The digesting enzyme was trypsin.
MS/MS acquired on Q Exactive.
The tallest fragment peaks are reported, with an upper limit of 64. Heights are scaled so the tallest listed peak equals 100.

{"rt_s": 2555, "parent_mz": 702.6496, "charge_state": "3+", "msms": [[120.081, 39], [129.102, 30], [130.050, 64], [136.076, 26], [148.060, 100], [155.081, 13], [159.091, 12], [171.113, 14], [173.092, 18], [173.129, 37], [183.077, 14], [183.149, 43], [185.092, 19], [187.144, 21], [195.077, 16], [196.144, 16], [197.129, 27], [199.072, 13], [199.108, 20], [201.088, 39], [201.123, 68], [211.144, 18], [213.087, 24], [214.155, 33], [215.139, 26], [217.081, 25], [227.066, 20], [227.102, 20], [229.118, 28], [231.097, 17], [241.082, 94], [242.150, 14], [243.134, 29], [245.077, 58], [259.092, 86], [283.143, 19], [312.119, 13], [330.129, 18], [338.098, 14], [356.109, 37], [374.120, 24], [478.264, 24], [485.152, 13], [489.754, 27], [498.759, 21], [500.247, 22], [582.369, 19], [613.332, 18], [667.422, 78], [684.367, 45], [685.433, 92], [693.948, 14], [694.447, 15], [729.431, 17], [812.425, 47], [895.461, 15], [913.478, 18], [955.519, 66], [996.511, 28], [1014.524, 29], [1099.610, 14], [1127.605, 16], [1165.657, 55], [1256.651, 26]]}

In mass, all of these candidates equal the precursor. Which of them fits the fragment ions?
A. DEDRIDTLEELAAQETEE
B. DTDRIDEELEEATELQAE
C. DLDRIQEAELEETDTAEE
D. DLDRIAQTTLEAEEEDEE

Candidate D: DLDRIAQTTLEAEEEDEE.

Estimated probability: 99%
Ions assigned:
y1 148.060
y2-H2O 259.092
a2 201.123
y1-H2O 130.050
b7 812.425
b6 684.367
b9 1014.524
b9-H2O 996.511
b2 229.118
b11 1256.651
y3-H2O 374.120
b4 500.247
b9-H2O++ 498.759
int EAE 330.129
b5 613.332
b8 913.478
b10 1127.605
b8-H2O 895.461
a10 1099.610
int EAE-H2O 312.119